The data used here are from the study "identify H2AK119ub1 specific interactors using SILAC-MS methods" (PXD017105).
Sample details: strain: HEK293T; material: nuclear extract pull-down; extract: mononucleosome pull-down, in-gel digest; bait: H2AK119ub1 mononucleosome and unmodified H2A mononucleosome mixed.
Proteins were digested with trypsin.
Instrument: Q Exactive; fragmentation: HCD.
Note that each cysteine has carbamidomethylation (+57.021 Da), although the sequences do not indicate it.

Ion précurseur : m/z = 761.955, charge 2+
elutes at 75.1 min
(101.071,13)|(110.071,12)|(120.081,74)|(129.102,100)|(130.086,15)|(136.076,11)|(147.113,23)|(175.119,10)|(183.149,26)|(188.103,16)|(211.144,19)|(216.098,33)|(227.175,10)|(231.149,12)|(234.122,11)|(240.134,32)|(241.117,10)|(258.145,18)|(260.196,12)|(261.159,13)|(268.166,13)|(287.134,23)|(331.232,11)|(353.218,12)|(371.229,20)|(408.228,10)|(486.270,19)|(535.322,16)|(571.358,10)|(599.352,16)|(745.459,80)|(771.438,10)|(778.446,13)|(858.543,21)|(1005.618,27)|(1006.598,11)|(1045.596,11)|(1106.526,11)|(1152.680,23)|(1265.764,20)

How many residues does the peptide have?
Residues: 13.

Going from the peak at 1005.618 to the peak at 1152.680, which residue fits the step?
The peaks are 147.062 apart, matching phenylalanine (F) with residue mass 147.068.

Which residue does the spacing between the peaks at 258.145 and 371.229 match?
That is a gap of 113.084, so it matches leucine or isoleucine (L/I) (residue mass 113.084).

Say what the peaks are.
m/z 147.113: y1
m/z 260.196: y2
m/z 331.232: y3
m/z 535.322: y5
m/z 745.459: y7
m/z 858.543: y8
m/z 1005.618: y9
m/z 1152.680: y10
m/z 1265.764: y11
m/z 258.145: b2
m/z 371.229: b3
m/z 778.446: b6
m/z 1045.596: b9
m/z 129.102: y1-H2O
m/z 130.086: y1-NH3
m/z 240.134: b2-H2O
m/z 241.117: b2-NH3
m/z 353.218: b3-H2O
m/z 183.149: internal LP-CO
m/z 211.144: internal LP
m/z 261.159: internal LF
m/z 268.166: internal PLG
m/z 408.228: internal LFF
m/z 486.270: internal PLGFA
m/z 599.352: internal PLGFAL
m/z 120.081: F immonium

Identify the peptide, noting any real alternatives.
KELFFLPLGFALK, 0.99

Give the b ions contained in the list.
b2, b3, b6 and b9.

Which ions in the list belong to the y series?
y1, y2, y3, y5, y7, y8, y9, y10 and y11.

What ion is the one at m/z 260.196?
Ion y2 is the peak at m/z 260.196: the last 2 residues (LK), charge 1+.